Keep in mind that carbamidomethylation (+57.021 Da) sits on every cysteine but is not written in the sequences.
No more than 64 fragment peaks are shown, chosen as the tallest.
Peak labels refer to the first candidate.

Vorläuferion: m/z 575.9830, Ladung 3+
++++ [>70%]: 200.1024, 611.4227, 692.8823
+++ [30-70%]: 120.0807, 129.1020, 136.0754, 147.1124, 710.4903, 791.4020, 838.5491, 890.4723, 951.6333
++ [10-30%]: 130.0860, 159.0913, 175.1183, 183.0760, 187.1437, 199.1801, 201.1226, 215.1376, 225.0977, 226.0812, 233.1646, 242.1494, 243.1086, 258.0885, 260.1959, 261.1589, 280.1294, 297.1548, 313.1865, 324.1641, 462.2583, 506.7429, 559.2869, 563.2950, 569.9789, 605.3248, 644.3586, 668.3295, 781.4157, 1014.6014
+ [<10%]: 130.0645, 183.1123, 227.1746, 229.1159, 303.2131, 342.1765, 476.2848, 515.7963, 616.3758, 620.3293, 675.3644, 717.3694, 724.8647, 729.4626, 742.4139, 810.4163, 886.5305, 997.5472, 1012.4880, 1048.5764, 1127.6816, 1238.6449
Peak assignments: 692.8823 y11++, 129.1020 y1-H2O+, 147.1124 y1+, 569.9789 p-H2O+++, 462.2583 y11+++, 130.0860 y1-NH3+, 225.0977 b2-H2O+, 644.3586 y10++, 243.1086 b2+, 226.0812 b2-NH3+, 260.1959 y2+, 187.1437 y3++, 1014.6014 y8+, 668.3295 b11-H2O++, 781.4157 b13-H2O++, 324.1641 b3-H2O+, 1238.6449 b10+, 724.8647 b12-H2O++, 1127.6816 y9+, 886.5305 y7+, 342.1765 b3+, 742.4139 y12++
Candidate sequences:
1. QNVPCIQELRDLLK (confidence 0.99)
Modifications: only the fixed ones; Precursor error: +1.6 ppm; Source protein: Protein BCCIP homolog (116417824, A0A7M7G3T7); Organism: Nasonia vitripennis

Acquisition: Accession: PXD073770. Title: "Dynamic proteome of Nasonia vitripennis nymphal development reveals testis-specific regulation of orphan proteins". Species of origin: Nasonia vitripennis. Digested with trypsin. Tandem mass spectra were obtained on Q Exactive HF.